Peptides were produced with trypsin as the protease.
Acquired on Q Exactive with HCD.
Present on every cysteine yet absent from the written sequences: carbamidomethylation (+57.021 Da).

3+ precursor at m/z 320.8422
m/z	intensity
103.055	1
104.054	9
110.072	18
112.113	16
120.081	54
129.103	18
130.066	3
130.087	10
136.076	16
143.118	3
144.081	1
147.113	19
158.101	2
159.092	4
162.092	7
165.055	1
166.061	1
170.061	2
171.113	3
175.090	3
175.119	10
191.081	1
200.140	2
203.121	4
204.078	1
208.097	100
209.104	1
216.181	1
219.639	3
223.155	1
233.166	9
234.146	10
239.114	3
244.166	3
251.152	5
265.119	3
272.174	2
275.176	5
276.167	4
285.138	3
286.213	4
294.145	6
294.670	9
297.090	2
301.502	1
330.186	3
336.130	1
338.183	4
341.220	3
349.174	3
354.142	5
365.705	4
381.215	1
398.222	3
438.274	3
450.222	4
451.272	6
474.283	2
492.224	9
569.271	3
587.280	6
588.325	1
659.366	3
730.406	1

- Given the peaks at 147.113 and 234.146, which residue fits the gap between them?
  The difference is 87.033, which corresponds to serine (S), residue mass 87.032.

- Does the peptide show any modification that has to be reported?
  Yes, it carries deamidation on N6.

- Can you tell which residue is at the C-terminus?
  Lysine, i.e. K.

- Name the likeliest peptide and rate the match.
  IFLHTN(+0.98)SK
Conf.: 0.98
Could also be: none close

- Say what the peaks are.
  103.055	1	n/a
104.054	9	n/a
110.072	18	imm(H)
112.113	16	n/a
120.081	54	imm(F)
129.103	18	y1-H2O
130.066	3	n/a
130.087	10	y1-NH3
136.076	16	n/a
143.118	3	n/a
144.081	1	n/a
147.113	19	y1
158.101	2	n/a
159.092	4	n/a
162.092	7	n/a
165.055	1	n/a
166.061	1	n/a
170.061	2	n/a
171.113	3	n/a
175.090	3	y3^2
175.119	10	n/a
191.081	1	n/a
200.140	2	n/a
203.121	4	n/a
204.078	1	n/a
208.097	100	n/a
209.104	1	n/a
216.181	1	n/a
219.639	3	n/a
223.155	1	n/a
233.166	9	a2
234.146	10	y2
239.114	3	n/a
244.166	3	n/a
251.152	5	n/a
265.119	3	n/a
272.174	2	n/a
275.176	5	n/a
276.167	4	n/a
285.138	3	y5-H2O^2
286.213	4	n/a
294.145	6	y5^2
294.670	9	n/a
297.090	2	n/a
301.502	1	n/a
330.186	3	n/a
336.130	1	internal HTN(+0.98)-H2O
338.183	4	n/a
341.220	3	n/a
349.174	3	y3
354.142	5	internal HTN(+0.98)
365.705	4	n/a
381.215	1	n/a
398.222	3	internal FLH
438.274	3	n/a
450.222	4	y4
451.272	6	n/a
474.283	2	n/a
492.224	9	n/a
569.271	3	y5-H2O
587.280	6	y5
588.325	1	n/a
659.366	3	n/a
730.406	1	n/a

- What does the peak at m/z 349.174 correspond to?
  At m/z 349.174: y3, corresponding to the last 3 residues (NSK), charge 1+.